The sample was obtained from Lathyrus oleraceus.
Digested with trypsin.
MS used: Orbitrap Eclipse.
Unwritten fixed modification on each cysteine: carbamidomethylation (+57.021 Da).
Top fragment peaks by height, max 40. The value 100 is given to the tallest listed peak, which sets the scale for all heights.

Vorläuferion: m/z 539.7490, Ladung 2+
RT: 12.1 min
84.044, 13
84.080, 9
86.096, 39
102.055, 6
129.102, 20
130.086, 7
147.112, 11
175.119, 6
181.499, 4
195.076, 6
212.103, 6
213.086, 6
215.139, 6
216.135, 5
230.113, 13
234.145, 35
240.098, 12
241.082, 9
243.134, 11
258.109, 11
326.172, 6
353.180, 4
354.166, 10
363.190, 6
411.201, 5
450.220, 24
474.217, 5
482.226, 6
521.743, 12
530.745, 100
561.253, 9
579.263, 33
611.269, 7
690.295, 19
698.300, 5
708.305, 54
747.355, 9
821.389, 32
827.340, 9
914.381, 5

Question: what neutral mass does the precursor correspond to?
With 1.00728 as the proton mass, (m/z − 1.00728) × 2 = 1077.483 Da.

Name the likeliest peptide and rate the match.
QEIEESESK 99%

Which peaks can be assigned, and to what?
y1 (147.112), y2 (234.145), y3 (363.190), y4 (450.220), y5 (579.263), y6 (708.305), y7 (821.389), y7++ (411.201), b2 (258.109), y1-H2O (129.102), y1-NH3 (130.086), y2-H2O (216.135), y5-H2O (561.253), y6-H2O (690.295), b2-H2O (240.098), b2-NH3 (241.082), b3-H2O (353.180), b3-NH3 (354.166), b4-H2O (482.226), b5-H2O (611.269), b6-H2O (698.300), b7-H2O (827.340), b8-H2O (914.381), a2 (230.113), parent-H2O++ (530.745), internal-EI-CO (215.139), internal-EI (243.134), E-H2O immonium (84.044), K-NH3 immonium (84.080), L/I immonium (86.096), E immonium (102.055)

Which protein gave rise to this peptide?
Transmembrane protein (KIW84_076746, A0A9D4VZ21, Pisum sativum), residues 146 to 154.

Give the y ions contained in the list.
y1, y2, y3, y4, y5, y6 and y7.

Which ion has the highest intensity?
The peak at m/z 530.745 belongs to parent-H2O++, i.e. the whole peptide after loss of water.

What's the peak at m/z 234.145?
The ion y2 accounts for m/z 234.145: the last 2 residues (SK), charge 1+.